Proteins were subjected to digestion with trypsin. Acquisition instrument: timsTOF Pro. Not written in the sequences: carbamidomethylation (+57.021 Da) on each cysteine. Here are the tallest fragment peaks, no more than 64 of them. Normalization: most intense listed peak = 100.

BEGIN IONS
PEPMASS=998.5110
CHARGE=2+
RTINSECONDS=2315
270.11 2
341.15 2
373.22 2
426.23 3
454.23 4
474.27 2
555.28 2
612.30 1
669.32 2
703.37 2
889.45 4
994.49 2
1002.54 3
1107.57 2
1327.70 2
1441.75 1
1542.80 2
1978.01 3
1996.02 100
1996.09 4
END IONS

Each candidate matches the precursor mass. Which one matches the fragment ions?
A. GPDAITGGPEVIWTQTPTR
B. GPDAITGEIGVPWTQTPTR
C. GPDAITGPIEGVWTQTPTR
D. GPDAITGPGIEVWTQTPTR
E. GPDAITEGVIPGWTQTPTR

Chosen: A (GPDAITGGPEVIWTQTPTR). b and y ions matched in the spectrum: 16 for A, 12 for B, 12 for C, 12 for D and 11 for E.

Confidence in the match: very high, 99%
Fragment assignments: {"precursor": 1996.02, "y7": 889.45, "b5": 454.23, "a5": 426.23, "y8": 1002.54, "b6": 555.28, "b4": 341.15, "y14": 1542.80, "y3": 373.22, "y6": 703.37, "b8": 669.32, "b11": 994.49, "b12": 1107.57, "y11": 1327.70, "y4": 474.27, "b3": 270.11, "b7": 612.30, "y13": 1441.75}